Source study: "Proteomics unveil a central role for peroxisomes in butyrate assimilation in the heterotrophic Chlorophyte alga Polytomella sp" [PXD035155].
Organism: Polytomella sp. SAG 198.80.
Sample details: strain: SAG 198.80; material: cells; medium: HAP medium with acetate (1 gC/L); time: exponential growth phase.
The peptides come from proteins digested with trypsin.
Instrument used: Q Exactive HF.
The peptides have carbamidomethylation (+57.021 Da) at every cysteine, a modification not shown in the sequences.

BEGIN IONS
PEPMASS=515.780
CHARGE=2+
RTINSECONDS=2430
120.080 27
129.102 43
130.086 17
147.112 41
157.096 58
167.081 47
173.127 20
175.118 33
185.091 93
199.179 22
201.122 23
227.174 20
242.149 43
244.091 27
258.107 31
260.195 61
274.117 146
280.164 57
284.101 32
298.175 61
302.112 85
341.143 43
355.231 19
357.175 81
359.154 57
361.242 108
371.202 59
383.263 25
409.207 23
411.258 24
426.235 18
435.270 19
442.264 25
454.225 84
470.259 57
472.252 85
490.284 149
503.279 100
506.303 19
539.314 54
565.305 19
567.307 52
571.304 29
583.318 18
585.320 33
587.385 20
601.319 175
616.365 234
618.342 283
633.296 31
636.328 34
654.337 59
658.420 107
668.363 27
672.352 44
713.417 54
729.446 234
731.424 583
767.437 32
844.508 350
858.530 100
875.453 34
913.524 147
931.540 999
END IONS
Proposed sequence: DWIIDQIK (99%)
Modifications: none; Monoisotopic mass: 1029.5495 Da; Backbone bonds with an ion: 5 of 7; Measured neutral mass: 1029.545 Da; Residues the ladder does not order: D1-W2, D5-Q6
Identified fragments: 147.112 (y1), 260.195 (y2), 503.279 (y4), 616.365 (y5), 729.446 (y6), 302.112 (b2), 129.102 (y1-18), 130.086 (y1-17), 284.101 (b2-18), 274.117 (a2)